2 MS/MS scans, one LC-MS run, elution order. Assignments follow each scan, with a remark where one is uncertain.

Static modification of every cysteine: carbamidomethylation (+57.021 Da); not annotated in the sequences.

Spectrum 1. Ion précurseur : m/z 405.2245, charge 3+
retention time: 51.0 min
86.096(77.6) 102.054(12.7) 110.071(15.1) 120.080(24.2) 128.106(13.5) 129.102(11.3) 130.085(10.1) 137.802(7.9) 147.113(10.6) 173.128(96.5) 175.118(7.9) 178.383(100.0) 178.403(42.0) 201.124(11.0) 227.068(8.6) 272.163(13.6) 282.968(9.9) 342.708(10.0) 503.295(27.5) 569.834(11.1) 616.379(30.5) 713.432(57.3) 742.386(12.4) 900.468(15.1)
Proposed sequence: unidentified
Observed mass: 1212.652 Da

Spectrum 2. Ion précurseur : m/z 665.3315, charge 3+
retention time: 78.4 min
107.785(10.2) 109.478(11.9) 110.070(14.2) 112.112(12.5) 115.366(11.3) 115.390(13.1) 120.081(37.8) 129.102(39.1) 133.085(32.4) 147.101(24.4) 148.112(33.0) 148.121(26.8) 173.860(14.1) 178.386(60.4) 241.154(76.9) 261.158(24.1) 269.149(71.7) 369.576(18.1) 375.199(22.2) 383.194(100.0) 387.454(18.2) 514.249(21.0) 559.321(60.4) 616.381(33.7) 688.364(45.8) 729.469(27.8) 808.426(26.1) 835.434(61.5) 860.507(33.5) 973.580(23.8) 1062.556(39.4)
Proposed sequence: no peptide assigned
Observed mass: 1992.973 Da

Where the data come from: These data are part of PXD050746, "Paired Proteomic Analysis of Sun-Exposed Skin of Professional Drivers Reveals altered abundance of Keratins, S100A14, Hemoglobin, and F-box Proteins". Sample from Homo sapiens. Paired proteomic study of facial skin from professional drivers, whose one side of the face receives more sun through the vehicle window than the other. Each participant gave one sample from each side of the face; this dataset is the validation cohort of seven bus drivers, compared to an earlier cohort measured on another instrument. Conditions of this sample: material: facial skin (microdermabrasion sample). Proteolysis was carried out with trypsin. Run on Orbitrap Fusion Lumos, fragmented with HCD.